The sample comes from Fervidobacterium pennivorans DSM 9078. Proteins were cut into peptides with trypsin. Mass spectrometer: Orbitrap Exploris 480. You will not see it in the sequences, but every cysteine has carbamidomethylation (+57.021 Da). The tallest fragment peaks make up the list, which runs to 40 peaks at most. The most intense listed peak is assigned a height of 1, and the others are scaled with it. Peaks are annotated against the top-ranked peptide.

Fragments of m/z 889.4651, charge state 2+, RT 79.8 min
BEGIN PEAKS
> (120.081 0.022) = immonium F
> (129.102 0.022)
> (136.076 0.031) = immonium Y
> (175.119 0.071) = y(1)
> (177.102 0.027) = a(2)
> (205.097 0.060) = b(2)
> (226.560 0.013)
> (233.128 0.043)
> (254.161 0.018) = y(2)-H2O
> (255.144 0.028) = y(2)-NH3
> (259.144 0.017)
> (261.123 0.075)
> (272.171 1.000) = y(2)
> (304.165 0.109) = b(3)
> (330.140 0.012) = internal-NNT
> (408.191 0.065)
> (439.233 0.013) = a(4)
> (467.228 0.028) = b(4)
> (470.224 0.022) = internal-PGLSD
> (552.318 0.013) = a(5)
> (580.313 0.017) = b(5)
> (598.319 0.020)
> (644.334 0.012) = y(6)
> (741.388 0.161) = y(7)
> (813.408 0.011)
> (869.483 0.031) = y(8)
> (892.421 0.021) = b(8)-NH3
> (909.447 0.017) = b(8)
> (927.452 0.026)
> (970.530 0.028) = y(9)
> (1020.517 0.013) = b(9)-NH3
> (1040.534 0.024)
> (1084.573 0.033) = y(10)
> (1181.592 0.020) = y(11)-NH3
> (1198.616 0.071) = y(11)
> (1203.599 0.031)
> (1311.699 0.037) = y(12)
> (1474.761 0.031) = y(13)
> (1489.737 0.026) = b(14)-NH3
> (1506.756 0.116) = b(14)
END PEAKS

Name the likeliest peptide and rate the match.
GFVYLNNTKPGLSDPR [secure]

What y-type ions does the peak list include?
y1, y2, y6, y7, y8, y9, y10, y11, y12 and y13.

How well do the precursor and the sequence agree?
Error -0.1 ppm vs. calculated m/z 889.4652.

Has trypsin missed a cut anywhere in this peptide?
Zero missed sites.